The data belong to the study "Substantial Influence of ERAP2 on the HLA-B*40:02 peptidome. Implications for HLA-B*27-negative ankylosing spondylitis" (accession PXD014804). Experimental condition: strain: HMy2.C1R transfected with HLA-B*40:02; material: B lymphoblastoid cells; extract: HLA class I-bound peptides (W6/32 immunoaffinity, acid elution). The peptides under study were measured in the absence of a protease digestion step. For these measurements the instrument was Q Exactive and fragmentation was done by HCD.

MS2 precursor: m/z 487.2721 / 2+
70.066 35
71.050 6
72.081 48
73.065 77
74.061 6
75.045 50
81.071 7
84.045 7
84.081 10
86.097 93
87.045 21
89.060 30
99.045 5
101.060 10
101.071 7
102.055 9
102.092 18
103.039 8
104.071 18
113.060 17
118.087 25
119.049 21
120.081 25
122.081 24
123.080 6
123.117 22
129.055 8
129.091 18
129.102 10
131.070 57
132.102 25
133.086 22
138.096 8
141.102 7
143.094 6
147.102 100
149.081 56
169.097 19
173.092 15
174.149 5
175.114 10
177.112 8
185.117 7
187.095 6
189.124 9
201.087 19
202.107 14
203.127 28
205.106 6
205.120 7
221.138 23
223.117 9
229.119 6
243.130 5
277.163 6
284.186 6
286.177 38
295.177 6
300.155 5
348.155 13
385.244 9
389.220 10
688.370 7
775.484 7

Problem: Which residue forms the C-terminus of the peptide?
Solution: Valine, symbol V.

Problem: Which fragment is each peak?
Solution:
118.087 → y(1)
189.124 → y(2)
286.177 → y(3)
385.244 → y(4)
201.087 → b(2)
348.155 → b(3)
688.370 → b(6)
173.092 → a(2)
389.220 → internal FLQ
70.066 → imm(P)
72.081 → imm(V)
84.045 → imm(E-H2O)
86.097 → imm(L/I)
101.071 → imm(Q)
102.055 → imm(E)
120.081 → imm(F)

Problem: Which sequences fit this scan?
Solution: AEFLQVPAV
Est. probability: 98%
Also possible: none close

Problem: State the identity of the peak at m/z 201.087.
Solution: At m/z 201.087: b(2), corresponding to the first 2 residues (AE), charge 1+.

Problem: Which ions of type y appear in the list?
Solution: y1, y2, y3 and y4.

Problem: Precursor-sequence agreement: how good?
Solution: The calculated m/z comes out at 487.2713, for an error of +1.7 ppm.